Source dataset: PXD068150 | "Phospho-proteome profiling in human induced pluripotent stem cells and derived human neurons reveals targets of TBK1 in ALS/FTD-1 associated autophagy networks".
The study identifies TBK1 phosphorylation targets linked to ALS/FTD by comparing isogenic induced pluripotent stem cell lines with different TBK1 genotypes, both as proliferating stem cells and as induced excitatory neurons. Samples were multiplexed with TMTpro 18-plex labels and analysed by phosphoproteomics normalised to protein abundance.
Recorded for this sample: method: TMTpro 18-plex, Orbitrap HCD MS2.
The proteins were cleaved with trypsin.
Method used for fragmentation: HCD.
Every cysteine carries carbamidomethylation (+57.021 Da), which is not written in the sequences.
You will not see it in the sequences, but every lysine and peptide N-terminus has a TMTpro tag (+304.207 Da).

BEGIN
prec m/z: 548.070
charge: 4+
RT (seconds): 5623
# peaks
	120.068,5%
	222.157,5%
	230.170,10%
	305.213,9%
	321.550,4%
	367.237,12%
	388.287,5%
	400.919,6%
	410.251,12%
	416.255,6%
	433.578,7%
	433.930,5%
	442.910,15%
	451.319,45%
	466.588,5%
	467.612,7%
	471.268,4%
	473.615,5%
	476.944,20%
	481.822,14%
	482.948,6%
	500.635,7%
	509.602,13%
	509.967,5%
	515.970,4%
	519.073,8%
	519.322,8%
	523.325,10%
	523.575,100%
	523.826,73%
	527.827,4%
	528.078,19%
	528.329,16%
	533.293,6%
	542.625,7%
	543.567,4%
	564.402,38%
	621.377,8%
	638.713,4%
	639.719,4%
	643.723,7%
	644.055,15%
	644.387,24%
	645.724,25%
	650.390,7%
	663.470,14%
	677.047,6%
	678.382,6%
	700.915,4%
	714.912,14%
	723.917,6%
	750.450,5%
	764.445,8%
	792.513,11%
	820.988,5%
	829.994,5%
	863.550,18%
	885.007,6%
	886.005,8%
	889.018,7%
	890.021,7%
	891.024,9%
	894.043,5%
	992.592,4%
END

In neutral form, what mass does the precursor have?
2188.251 Da; that is (m/z − 1.00728) times 4.

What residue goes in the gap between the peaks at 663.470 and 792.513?
The separation is 129.043, consistent with glutamate (E) at residue mass 129.043.

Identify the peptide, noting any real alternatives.
RKS[Phospho]HEAEVLK
Chance of being right: 99%

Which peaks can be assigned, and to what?
cleaved tag 305.21, b5+++ 442.91, y1+ 451.32, b6+++ 466.59, b3-H3PO4++ 481.82, b7+++ 509.60, precursor-H3PO4++++ 523.58, precursor-H3PO4++++ isotope 523.83, b8+++ 542.63, precursor-H2O++++ 543.57, y2+ 564.40, b6-H3PO4++ 650.39, y3+ 663.47, b7-H3PO4++ 714.91, b8-H3PO4++ 764.45, y4+ 792.51, b9-H3PO4++ 820.99, y5+ 863.55, y6+ 992.59

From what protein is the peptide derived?
Stathmin (STMN1, P16949), residues 61 to 70.

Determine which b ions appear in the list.
b5, b6, b7 and b8.